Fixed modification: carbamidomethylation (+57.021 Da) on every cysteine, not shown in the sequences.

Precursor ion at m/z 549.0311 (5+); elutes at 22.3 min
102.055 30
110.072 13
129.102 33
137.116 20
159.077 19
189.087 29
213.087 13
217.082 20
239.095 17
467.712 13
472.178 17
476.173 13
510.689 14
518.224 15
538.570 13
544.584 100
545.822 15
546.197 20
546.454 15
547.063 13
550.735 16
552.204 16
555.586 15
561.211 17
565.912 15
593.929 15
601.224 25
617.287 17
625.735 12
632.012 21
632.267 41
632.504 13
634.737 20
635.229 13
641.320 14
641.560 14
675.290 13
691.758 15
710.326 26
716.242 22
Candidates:
- SEKEEDEDDDRKSEDDKEEEER: highly likely, 90%
Elemental formula: C105H165N31O55
Monoisotopic mass: 2740.1067 Da
Precursor error: +4.5 ppm
Matched intensity: 22%
Protein match: Cell division cycle and apoptosis regulator protein 1 (CCAR1, Q8IX12)
Location: 685-706
Neutral mass: 2740.119 Da
Order not shown by the fragments: S1-E2, K3-D6, D10-D15, D16-R22
Peaks accounted for: immonium E at 102.055, a_2 at 189.087, b_2 at 217.082, y_7++ at 467.712, y_13+++ at 555.586, y_14+++ at 593.929, y_15+++ at 632.267, y_16+++ at 675.290

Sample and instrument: Species of origin: Homo sapiens. Sample conditions: material: prostate tissue (FFPE radical prostatectomy); extract: whole cell protein extract, SAX fractionated; method: Super-SILAC spike-in reference, Q Exactive. Cleaved with trypsin. MS/MS fragmentation: HCD.